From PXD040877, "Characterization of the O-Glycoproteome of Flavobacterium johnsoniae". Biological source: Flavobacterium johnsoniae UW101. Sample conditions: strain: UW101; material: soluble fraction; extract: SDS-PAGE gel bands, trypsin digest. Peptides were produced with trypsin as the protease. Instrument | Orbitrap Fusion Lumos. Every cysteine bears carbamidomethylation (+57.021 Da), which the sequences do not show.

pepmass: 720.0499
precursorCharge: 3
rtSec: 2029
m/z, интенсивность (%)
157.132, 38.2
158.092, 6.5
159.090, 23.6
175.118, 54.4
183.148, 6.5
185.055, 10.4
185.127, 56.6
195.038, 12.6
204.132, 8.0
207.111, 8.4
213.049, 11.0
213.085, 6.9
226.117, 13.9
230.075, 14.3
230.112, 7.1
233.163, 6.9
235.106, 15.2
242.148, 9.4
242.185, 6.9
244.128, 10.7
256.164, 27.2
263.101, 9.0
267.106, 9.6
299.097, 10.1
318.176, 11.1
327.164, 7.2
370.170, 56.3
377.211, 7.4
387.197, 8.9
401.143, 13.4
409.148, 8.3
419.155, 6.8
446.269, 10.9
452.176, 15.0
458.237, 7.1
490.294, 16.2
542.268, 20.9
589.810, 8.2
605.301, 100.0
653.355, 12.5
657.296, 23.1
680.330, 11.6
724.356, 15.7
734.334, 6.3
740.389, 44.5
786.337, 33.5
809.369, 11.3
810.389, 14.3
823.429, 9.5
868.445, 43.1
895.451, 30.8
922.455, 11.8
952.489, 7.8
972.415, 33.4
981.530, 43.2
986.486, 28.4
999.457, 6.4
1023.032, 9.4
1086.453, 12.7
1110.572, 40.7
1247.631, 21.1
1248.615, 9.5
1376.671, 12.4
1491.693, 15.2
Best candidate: IAALGLKDEHELQSYLTTR
Estimated probability: 99%
PTMs: none; Elemental formula: C95H156N26O31; Calculated mass: 2157.1430 Da; Precursor mass error: -7.0 ppm; Cleavages seen: 15 of 18; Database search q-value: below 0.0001; Protein's organism: Flavobacterium johnsoniae; Observed mass: 2157.128 Da
Assignments: 175.118 is y1 | 377.211 is y3 | 490.294 is y4 | 653.355 is y5 | 740.389 is y6 | 868.445 is y7 | 981.530 is y8 | 1110.572 is y9 | 1247.631 is y10 | 1376.671 is y11 | 1491.693 is y12 | 895.451 is y15²⁺ | 1023.032 is y18²⁺ | 185.127 is b2 | 256.164 is b3 | 158.092 is y1-NH3 | 318.176 is y5-H2O²⁺ | 680.330 is y11-NH3²⁺ | 157.132 is a2 | 242.148 is int. LQ | 242.185 is int. LK | 244.128 is int. KD | 267.106 is int. EH